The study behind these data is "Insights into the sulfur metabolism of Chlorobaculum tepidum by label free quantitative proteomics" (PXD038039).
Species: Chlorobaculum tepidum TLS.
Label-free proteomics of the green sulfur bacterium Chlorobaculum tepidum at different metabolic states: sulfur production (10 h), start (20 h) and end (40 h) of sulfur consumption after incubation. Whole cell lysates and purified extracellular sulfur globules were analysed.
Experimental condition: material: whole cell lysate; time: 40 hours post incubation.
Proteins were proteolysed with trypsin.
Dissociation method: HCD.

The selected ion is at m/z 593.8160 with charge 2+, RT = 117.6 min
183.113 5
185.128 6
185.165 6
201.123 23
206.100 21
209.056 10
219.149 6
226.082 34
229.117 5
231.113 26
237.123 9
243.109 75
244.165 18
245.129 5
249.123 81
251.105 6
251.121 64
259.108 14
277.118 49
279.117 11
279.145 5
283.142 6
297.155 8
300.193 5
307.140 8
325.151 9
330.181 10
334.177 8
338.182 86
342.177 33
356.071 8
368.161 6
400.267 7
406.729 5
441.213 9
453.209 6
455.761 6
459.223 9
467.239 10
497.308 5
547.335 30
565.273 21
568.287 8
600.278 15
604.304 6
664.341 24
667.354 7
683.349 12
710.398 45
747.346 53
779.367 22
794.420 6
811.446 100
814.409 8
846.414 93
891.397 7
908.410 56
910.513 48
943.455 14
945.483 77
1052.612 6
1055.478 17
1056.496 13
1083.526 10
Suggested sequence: EFVTYFRPK (99%)
Modified residues: none
Calculated monoisotopic mass: 1185.6182 Da
Precursor mass error: -0.7 ppm
Explained intensity: 30%
Organism: Chlorobaculum tepidum
Neutral mass: 1185.617 Da
Peak labels:
244.165 y2
249.123 a2
259.108 b2-H2O
277.118 b2
400.267 y3
455.761 y7 2+
459.223 b4-H2O
467.239 int YFR
547.335 y4
568.287 int TYFR
710.398 y5
794.420 y6-NH3
811.446 y6
910.513 y7